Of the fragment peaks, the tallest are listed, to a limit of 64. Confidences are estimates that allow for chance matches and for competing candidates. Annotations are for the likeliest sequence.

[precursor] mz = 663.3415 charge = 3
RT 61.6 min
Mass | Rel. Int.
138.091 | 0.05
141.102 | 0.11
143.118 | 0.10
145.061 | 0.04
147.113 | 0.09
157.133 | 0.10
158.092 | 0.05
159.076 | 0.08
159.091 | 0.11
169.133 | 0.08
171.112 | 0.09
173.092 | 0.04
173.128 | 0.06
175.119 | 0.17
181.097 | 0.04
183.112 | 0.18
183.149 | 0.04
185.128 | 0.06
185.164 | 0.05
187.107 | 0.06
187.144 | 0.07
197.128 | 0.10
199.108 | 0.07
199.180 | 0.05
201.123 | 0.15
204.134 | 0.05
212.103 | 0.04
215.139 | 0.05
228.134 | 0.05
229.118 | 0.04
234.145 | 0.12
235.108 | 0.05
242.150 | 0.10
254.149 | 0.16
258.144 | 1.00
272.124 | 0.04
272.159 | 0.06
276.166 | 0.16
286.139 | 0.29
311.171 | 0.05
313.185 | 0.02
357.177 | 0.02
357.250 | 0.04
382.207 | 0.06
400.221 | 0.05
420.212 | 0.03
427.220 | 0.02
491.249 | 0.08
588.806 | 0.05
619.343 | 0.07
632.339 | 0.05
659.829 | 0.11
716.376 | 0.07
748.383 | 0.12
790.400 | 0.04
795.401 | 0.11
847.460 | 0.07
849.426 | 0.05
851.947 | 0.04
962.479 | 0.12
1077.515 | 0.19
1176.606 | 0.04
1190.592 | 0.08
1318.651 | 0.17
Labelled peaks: 143.118 = internal IG-CO, 145.061 = a1, 147.113 = y1, 157.133 = internal AI-CO, 159.076 = internal SA, 171.112 = internal IG, 173.092 = y3-H2O^2, 173.128 = internal LS-CO, 183.112 = internal LS-H2O, 185.128 = internal AI, 201.123 = internal LS, 229.118 = internal LD, 234.145 = y2, 242.150 = internal AIG, 254.149 = internal LSA-H2O, 258.144 = a2, 272.159 = internal LSA, 286.139 = b2, 313.185 = internal AIGA, 357.177 = internal GALD, 420.212 = y4, 491.249 = y5, 619.343 = y6, 659.829 = y13^2, 716.376 = y14^2, 748.383 = y7, 795.401 = y16^2, 847.460 = y8, 851.947 = y17^2, 962.479 = y9, 1077.515 = y10, 1190.592 = y11, 1318.651 = y13
Best match: [Carbamidomethyl]-DILSAIGALDDVEKAGESK (confidence 45%); D[Carbamidomethyl]ILSAIGALDDVEKAGESK (confidence 25%); another sequence or form (confidence 30%)
Localization is not certain.

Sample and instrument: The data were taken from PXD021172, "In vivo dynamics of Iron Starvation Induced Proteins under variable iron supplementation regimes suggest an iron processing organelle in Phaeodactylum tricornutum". Sample: Phaeodactylum tricornutum. Cells grown in Mf medium, then 3 days iron-deficient ± 1 µM Ga(III)-DFCH; sonication with digitonin, acetone precipitation, trypsin digestion, ZipTip desalting; nanoLC C18 50 cm, 2 h gradient, Q Exactive Plus, HCD Top20 DDA. Sample details: material: cells. The digest was prepared with trypsin. Note that the instrument was Q Exactive Plus.